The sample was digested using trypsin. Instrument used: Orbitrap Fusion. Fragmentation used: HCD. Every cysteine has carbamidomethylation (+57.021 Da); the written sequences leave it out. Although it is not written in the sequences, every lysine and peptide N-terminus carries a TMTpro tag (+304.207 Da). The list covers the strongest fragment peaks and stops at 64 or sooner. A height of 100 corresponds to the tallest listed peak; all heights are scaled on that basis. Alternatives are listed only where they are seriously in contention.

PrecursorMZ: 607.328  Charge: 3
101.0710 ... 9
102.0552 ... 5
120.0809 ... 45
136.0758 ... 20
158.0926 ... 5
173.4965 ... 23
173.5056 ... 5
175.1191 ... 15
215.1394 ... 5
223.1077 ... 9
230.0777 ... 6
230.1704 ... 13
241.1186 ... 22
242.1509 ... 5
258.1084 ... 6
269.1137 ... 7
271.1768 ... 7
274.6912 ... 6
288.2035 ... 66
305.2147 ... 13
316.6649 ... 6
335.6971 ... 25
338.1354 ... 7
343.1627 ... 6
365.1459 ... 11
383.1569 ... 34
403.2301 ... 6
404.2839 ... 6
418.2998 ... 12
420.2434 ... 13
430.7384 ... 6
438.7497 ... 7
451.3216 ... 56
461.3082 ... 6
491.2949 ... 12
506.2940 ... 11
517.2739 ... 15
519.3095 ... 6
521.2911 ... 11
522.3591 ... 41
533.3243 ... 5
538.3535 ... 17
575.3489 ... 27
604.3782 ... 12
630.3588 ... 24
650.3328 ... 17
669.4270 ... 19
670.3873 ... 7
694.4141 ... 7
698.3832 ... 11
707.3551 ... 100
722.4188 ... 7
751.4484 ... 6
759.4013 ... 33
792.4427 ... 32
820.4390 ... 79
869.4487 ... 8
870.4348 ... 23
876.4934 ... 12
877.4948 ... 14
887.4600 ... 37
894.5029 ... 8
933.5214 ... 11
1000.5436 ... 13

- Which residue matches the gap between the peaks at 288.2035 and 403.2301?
  They sit 115.0266 apart, and that matches aspartate (D) (residue mass 115.0269).

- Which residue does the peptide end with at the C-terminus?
  Arginine, symbol R.

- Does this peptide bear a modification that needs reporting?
  No, there is none to report.

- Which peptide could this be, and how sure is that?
  DTEGLIQEINDLR
Probability correct: 99%

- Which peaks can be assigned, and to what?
  707.36 is b4; 820.44 is b5; 288.20 is y2; 887.46 is y7; 759.40 is y6; 792.44 is a5; 630.36 is y5; 870.43 is y7-17; 650.33 is b3; 517.27 is y4; 175.12 is y1; 305.21 is intact tag; 420.24 is b1; 1000.54 is y8; 521.29 is b2; 933.52 is b6; 101.07 is imm(Q); 869.45 is y7-18; 271.18 is y2-17; 343.16 is int(IND); 258.11 is int(QE); 403.23 is y3; 230.08 is int(ND); 102.06 is imm(E); 158.09 is y1-17; 242.15 is int(IQ)
Likely interfering peptide: GVNFATLLCSK (3+), giving 451.32 is y1; 461.31 is b2; 538.35 is y2; 575.35 is b3; 698.38 is y3; 722.42 is b4; 894.50 is b6